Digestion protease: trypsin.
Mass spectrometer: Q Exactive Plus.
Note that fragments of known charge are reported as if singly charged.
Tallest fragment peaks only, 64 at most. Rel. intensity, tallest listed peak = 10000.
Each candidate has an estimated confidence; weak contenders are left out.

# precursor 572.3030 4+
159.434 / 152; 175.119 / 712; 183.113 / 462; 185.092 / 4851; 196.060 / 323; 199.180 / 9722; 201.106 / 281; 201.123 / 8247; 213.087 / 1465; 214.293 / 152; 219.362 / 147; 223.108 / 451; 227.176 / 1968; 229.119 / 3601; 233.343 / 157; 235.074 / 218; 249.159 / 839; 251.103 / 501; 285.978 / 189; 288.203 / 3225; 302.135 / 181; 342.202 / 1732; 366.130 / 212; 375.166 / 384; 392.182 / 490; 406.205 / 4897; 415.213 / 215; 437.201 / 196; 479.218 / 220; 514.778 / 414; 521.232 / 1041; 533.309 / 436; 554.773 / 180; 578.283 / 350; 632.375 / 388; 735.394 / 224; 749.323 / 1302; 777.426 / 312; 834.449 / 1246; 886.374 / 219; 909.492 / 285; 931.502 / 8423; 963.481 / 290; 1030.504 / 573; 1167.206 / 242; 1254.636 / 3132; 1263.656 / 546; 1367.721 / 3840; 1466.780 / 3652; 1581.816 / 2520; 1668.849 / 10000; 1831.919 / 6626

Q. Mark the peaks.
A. 175.119 is y(1), 406.205 is y(4), 521.232 is y(5), 749.323 is y(7), 375.166 is y(7)++, 886.374 is y(8), 578.283 is y(10)++, 1254.636 is y(11), 1367.721 is y(12), 1466.780 is y(13), 1581.816 is y(14), 1668.849 is y(15), 1831.919 is y(16), 1030.504 is y(18)++, 227.176 is b(2), 342.202 is b(3), 199.180 is a(2), 201.123 is internal ID-CO, 223.108 is internal YS-CO, 229.119 is internal ID, 251.103 is internal YS, 302.135 is internal SDV, 366.130 is internal YSD, 392.182 is internal DLY

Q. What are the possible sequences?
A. IIDLYSDVIVLRHPMDGSSR
ID confidence: high, 99%
Runners-up: nothing close